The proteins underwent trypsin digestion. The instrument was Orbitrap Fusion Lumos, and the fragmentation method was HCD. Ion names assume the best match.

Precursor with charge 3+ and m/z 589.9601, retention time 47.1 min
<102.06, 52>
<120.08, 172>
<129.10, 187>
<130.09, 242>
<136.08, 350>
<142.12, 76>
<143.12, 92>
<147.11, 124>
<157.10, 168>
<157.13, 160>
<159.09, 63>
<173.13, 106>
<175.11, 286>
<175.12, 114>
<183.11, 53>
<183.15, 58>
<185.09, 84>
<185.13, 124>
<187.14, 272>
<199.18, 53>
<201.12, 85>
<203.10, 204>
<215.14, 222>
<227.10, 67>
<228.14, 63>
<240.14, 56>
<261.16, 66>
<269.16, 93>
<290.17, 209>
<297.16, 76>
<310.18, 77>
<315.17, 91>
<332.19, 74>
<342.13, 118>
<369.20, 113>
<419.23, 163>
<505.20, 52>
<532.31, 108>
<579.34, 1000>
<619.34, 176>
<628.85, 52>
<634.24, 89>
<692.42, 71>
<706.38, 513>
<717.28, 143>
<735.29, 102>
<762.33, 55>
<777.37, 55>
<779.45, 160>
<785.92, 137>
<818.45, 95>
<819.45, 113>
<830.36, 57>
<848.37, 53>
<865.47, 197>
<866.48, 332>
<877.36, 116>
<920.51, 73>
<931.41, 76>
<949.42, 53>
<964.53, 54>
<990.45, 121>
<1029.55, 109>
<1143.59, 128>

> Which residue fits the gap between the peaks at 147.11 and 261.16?
The peaks are 114.05 apart, matching asparagine (N) with residue mass 114.04.

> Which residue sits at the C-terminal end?
It is lysine (K).

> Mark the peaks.
y1 (147.11); y2 (261.16); y3 (332.19); y4 (419.23); y5 (532.31); y6 (619.34); y6^2 (310.18); y7 (706.38); y8 (819.45); y9 (920.51); y14^2 (777.37); b2 (215.14); b7 (848.37); b8 (949.42); y1-H2O (129.10); y1-NH3 (130.09); y3-NH3 (315.17); b7-H2O (830.36); b8-H2O (931.41); a2 (187.14); internal PED (342.13); internal PEDY (505.20); internal PEDYE (634.24); internal PEDYET (735.29); E immonium (102.06); Y immonium (136.08)

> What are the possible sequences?
- ITPEDYETISSLSANK, probability 0.99